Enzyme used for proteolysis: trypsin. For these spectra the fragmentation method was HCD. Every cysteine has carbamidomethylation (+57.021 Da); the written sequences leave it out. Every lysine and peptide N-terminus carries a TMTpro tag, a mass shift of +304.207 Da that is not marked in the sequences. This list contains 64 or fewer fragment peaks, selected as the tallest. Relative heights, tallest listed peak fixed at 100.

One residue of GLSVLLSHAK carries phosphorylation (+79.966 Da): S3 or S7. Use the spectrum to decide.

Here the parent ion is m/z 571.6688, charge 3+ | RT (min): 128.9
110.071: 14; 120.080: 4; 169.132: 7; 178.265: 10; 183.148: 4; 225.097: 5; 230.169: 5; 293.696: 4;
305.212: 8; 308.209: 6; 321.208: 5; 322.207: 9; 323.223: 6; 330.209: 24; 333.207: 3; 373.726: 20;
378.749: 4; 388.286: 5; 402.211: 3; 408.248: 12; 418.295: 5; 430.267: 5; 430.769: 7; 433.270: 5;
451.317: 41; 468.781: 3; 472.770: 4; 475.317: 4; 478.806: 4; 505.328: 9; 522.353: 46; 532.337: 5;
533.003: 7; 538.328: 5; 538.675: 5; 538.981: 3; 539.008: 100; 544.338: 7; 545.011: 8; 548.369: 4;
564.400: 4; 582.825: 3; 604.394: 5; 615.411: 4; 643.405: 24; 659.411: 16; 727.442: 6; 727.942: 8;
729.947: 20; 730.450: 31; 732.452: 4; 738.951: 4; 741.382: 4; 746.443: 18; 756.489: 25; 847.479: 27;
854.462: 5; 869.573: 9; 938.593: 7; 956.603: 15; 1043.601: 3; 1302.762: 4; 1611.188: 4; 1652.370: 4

The peptide is GLS[Phospho]VLLSHAK; the site is S3. S3 fits y4^2 at 373.726, y4 at 746.443 and b5 at 854.462; the alternative, S7, fails to.

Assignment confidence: almost certain, 99%
Ions assigned: precursor-98^3 = 539.008, y2 = 522.353, y1 = 451.317, b5-98 = 756.489, b4-98 = 643.405, y3^2 = 330.209, y4^2 = 373.726, y4 = 746.443, y3 = 659.411, b7-98 = 956.603, imm H = 110.071, b6-98 = 869.573, y2-17 = 505.328, intact tag = 305.212, b3-98 = 544.338, b5 = 854.462, internal SH = 225.097, y5^2 = 430.267, b4 = 741.382, b2 = 475.317